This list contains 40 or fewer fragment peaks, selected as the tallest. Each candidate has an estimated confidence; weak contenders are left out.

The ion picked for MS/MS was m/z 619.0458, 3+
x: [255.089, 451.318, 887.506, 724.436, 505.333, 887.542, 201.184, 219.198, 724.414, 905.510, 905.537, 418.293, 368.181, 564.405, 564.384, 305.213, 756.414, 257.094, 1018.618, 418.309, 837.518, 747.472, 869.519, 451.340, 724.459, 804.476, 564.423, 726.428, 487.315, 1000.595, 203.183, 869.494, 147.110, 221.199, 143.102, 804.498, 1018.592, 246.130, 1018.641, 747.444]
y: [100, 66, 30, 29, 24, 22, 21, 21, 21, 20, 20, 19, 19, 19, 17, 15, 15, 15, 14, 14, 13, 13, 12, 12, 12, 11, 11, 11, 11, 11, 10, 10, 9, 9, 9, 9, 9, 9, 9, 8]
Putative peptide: (+304.21)-LSIEGTLLC(+57.02)LK(+304.21) [high, 99%]
Modifications: an iTRAQ 8-plex tag on the N-terminus, carbamidomethylation on C9 and an iTRAQ 8-plex tag on K11; Formula: C69[13C]14H147N19[15N]2O23S; Precursor error: +2.5 ppm; Intensity explained: 40%; Observed mass: 1854.116 Da; Stretches of unproven order: I3-E4
Identified fragments:
451.318: y1
564.405: y2
724.436: y3
837.518: y4
418.293: b1
505.333: b2
747.444: b4
804.476: b5
905.537: b6
1018.618: b7
487.315: b2-H2O
887.506: b6-H2O
1000.595: b7-H2O
305.213: cleaved tag

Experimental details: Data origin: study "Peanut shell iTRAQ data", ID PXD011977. Sample species: Arachis hypogaea. Experimental condition: run type: fraction series; material: shell; extract: high-pH reversed-phase peptide fraction; itraq channels: mixed treatment conditions. Peptides were generated by digestion with trypsin. Spectra from TripleTOF 5600.